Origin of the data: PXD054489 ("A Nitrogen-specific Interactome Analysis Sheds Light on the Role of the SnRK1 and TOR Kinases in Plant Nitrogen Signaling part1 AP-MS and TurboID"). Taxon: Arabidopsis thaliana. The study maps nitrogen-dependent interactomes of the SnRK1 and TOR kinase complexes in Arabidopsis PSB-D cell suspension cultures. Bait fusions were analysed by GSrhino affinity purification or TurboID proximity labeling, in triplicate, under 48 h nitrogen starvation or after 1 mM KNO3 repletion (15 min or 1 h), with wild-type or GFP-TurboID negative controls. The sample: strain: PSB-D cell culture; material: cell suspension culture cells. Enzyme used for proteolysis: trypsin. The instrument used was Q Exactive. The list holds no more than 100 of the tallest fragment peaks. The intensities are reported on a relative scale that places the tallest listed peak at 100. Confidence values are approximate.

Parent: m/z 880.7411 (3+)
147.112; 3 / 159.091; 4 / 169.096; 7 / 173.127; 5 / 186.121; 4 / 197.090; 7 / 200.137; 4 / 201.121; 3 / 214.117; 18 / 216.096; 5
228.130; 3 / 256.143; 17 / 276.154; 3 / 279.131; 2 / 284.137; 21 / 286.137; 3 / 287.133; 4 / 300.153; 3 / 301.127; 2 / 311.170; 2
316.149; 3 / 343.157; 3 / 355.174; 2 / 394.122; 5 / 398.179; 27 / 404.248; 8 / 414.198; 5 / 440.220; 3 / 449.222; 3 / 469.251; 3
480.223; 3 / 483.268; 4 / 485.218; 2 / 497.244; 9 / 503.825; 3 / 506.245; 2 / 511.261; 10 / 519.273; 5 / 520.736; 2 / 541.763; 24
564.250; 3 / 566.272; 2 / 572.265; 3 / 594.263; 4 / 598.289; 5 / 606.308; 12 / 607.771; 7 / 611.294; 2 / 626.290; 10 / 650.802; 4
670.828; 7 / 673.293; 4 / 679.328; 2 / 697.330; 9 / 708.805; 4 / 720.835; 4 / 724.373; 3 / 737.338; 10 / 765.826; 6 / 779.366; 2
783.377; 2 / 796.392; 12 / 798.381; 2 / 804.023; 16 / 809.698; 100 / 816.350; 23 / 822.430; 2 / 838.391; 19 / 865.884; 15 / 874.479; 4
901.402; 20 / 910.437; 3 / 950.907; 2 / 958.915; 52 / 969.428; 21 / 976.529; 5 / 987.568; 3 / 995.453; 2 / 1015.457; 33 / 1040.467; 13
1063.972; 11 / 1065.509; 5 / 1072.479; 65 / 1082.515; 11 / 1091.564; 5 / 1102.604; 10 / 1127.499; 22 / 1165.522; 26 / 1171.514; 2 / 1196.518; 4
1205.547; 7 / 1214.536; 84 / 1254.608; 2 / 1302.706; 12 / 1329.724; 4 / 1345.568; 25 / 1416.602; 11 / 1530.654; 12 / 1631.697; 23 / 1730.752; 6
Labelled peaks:
147.112  y1
159.091  W immonium
173.127  internal VT-CO
186.121  a2
197.090  b2-NH3
200.137  internal NI-CO
201.121  internal VT
214.117  b2
216.096  internal TN
228.130  internal NI
256.143  internal PW-CO
276.154  y2
284.137  internal PW
286.137  internal DAV
287.133  internal TNA
300.153  internal IDA
301.127  internal WN
311.170  b3
343.157  internal NID
398.179  internal NPW
404.248  y3
414.198  internal NIDA
469.251  a4
480.223  b4-NH3
485.218  y8 2+
497.244  b4
511.261  internal PWNI
519.273  y4
520.736  y9 2+
564.250  y10 2+
594.263  b5-NH3
606.308  y5
607.771  y11 2+
611.294  b5
626.290  internal PWNID
673.293  y12 2+
697.330  internal PWNIDA
708.805  y13 2+
724.373  b6
737.338  y6
765.826  y14 2+
809.698  y22 3+
816.350  y15 2+
838.391  y7
865.884  y16 2+
901.402  y17 2+
910.437  b8
958.915  y18 2+
969.428  y8
1015.457  y19 2+
1040.467  y9
1063.972  y20-NH3 2+
1072.479  y20 2+
1127.499  y10
1165.522  y21 2+
1196.518  y11-H2O
1214.536  y11
1345.568  y12
1416.602  y13
1530.654  y14
1631.697  y15
1730.752  y16
Match: VNPWNIDAVTNAMSSAMTMSDKEK (0.99)
Modifications: none
Formula: C110H178N30O39S3
Error: -0.6 ppm
Share of listed intensity explained: 81%
Bonds covered: 22 of 23
Observed mass: 2639.201 Da
Residues the ladder does not order: V1-N2